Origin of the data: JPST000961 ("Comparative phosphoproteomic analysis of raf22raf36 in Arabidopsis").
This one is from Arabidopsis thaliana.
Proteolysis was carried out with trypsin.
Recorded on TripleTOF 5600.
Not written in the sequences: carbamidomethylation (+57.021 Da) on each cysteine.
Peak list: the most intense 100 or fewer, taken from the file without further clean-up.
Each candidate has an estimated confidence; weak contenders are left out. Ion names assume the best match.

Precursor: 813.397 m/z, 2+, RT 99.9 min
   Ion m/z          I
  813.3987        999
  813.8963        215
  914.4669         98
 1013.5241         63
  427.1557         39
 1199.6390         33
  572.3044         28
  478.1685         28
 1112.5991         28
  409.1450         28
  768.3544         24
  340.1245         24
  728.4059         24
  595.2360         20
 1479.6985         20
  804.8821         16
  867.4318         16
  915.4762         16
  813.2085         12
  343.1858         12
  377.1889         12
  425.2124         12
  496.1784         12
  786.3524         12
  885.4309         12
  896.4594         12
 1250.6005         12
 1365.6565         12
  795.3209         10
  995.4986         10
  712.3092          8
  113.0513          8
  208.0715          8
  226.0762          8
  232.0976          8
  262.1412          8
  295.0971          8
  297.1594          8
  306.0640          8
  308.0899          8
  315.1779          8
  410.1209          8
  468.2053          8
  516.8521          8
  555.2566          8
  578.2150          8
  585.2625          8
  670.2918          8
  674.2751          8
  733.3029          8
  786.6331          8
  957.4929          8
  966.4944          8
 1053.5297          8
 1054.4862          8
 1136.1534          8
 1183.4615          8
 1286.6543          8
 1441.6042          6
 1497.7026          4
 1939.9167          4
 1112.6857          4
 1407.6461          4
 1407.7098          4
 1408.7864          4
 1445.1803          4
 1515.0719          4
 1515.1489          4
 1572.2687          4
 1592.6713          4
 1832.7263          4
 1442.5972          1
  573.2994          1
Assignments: 262.1412 = y2; 572.3044 = y5; 728.4059 = y6; 914.4669 = y8; 1013.5241 = y9; 1112.5991 = y10; 1199.6390 = y11; 1286.6543 = y12; 340.1245 = b3; 427.1557 = b4; 1054.4862 = b10; 1250.6005 = b12; 1479.6985 = b14; 896.4594 = y8-H2O; 1497.7026 = y14-NH3; 208.0715 = b2-H2O; 409.1450 = b4-H2O; 496.1784 = b5-H2O; 595.2360 = b6-H2O; 804.8821 = prec-NH3(2+); 813.3987 = prec(2+); 813.8963 = prec(2+) isotope; 915.4762 = y8 isotope
Best candidate: [Gln->pyro-Glu]-QNNSSVVGERPVNDK
Chance of being right: 0.99
Mods: cyclisation to pyroglutamate on the N-terminus
Cleavages seen: 10 of 14
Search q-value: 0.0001
Neutral mass: 1624.779 Da